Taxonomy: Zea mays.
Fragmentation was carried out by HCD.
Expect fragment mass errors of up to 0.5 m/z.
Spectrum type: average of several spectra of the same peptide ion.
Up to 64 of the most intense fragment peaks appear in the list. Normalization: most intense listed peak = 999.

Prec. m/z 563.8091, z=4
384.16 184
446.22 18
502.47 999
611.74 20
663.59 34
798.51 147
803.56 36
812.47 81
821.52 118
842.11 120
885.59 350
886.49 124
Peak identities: 798.51 y15++; 842.11 y16++ +S; 384.16 b3 +FVH; 663.59 y19-H2O+++; 885.59 y8 or y17++
Rank 1: FVHVSSAGVTRPERPGLDLSK - 0.60; alternatively none of these - 0.40